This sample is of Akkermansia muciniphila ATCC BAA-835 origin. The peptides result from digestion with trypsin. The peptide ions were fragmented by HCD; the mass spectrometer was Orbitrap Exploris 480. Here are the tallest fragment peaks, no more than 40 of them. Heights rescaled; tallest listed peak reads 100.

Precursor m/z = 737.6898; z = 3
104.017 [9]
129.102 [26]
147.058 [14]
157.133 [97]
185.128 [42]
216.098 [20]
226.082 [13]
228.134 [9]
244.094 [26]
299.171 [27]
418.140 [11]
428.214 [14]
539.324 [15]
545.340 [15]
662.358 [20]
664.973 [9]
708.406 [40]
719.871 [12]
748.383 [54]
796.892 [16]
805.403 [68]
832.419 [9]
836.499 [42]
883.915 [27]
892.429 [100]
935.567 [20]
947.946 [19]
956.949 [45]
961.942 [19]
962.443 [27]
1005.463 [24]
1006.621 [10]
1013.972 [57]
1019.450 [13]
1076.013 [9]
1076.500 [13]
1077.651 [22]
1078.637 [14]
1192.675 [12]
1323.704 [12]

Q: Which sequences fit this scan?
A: ALNEC[Propionamide]NGDMDAAVKYLREK
Certainty: 90%

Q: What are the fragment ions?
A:
  545.340 y(4)
  708.406 y(5)
  836.499 y(6)
  935.567 y(7)
  539.324 y(9)^2
  1192.675 y(10)
  1323.704 y(11)
  662.358 y(11)^2
  719.871 y(12)^2
  748.383 y(13)^2
  805.403 y(14)^2
  892.429 y(15)^2
  956.949 y(16)^2
  1013.972 y(17)^2
  185.128 b(2)
  299.171 b(3)
  428.214 b(4)
  129.102 y(1)-18
  796.892 y(14)-17^2
  883.915 y(15)-17^2
  947.946 y(16)-18^2
  1005.463 y(17)-17^2
  157.133 a(2)
  216.098 internal-NE-28
  226.082 internal-NE-18
  228.134 internal-LN
  244.094 internal-NE
  418.140 internal-NEC[Propionamide]